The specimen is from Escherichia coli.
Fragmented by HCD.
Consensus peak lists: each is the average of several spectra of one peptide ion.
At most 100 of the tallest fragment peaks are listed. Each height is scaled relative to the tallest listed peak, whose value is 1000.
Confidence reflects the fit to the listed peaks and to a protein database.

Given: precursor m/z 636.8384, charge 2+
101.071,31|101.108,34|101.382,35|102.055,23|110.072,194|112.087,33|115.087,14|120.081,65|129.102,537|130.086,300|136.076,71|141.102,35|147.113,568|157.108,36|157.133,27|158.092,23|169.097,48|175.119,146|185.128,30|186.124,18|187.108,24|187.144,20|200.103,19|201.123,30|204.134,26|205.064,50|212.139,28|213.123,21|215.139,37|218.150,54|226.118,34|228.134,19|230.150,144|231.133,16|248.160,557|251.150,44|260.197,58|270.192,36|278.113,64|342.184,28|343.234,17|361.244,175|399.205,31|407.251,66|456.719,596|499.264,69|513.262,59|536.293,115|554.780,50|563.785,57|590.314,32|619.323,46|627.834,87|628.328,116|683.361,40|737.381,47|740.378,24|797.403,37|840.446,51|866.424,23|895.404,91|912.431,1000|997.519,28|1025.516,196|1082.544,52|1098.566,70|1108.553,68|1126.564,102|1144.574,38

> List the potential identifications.
RLHEFGGDITK
Chance of being right: 0.99

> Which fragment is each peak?
y1 = 147.113, y2 = 248.160, y3 = 361.244, y6 = 590.314, y7 = 737.381, y8 = 866.424, b2 = 270.192, b3 = 407.251, b4 = 536.293, b5 = 683.361, b5++ = 342.184, b6 = 740.378, b7 = 797.403, b7++ = 399.205, b8 = 912.431, b8++ = 456.719, b9 = 1025.516, b9++ = 513.262, b10 = 1126.564, b10++ = 563.785, y1-H2O = 129.102, y1-NH3 = 130.086, y2-H2O = 230.150, y2-NH3 = 231.133, y3-H2O = 343.234, y10-H2O = 1098.566, b8-NH3 = 895.404, b10-H2O = 1108.553, b10-H2O++ = 554.780, a9 = 997.519, prec-H2O++ = 627.834, prec-NH3++ = 628.328, internal IT-CO = 187.144, internal IT = 215.139, internal LH = 251.150, immonium K = 101.108, immonium E = 102.055, immonium H = 110.072, immonium R-NH3 = 112.087, immonium F = 120.081